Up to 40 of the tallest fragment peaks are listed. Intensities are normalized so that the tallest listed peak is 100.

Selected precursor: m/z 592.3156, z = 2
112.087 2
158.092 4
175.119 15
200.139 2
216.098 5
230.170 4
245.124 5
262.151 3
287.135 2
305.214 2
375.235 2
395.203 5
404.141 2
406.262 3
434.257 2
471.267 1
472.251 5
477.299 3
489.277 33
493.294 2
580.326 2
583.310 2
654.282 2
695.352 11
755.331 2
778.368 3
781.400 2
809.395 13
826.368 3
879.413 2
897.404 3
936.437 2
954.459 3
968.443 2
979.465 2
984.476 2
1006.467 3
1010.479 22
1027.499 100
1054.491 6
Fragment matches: 112.087: imm. R-NH3, 158.092: y(1)-NH3, 175.119: y(1), 245.124: y(2)-NH3, 262.151: y(2), 305.214: whole tag, 375.235: y(3), 404.141: int. SSDN, 406.262: b(1), 471.267: y(4)-H2O, 472.251: y(4)-NH3, 489.277: y(4), 493.294: b(2), 580.326: b(3), 583.310: p-H2O++, 695.352: b(4), 778.368: y(7), 781.400: a(5), 809.395: b(5)
Proposed sequence: [TMTpro]-TSSDNISR
Match confidence: almost certain
Error: +0.1 ppm
Explained intensity: 39%
Bonds covered: 7 of 7
Protein: COMM domain-containing protein 9 (Commd9, Q8K2Q0)
Position in protein: 134-141
Precursor neutral mass: 1182.617 Da
Stretches of unproven order: none

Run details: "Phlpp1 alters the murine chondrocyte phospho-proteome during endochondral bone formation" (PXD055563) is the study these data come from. Organism: Mus musculus. Protein digestion was performed with trypsin. Tandem mass spectra were obtained on Orbitrap Fusion Lumos.